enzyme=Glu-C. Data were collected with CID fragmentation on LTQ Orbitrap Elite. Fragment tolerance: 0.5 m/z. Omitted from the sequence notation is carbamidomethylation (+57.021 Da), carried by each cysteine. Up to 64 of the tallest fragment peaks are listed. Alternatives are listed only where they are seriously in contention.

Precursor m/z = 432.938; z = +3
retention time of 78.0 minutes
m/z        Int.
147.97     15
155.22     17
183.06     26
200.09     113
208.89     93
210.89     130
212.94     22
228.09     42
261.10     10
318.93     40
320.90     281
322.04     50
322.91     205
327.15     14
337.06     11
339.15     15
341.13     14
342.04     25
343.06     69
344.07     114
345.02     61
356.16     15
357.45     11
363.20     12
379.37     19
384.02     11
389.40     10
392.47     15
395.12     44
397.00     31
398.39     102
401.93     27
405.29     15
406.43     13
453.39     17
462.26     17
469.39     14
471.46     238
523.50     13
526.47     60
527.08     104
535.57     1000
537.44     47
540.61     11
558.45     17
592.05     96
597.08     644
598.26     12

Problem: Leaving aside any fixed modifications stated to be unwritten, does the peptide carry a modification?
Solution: Modifications to report: none.

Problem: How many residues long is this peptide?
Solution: 11 residues.

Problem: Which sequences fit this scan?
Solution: NLQLARLKVLE, probability 0.99

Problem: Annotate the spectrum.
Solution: a2+ (200.09) | b2+ (228.09) | y10+++ (395.12) | y8++ (471.46) | y9-H2O++ (526.47) | y9++ (535.57) | y10++ (592.05)

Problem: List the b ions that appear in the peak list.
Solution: b2.

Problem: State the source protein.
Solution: Hydrolase C26A3.11 (SPAC26A3.11, Q10166), residues 60 to 70.

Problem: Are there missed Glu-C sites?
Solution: No, none.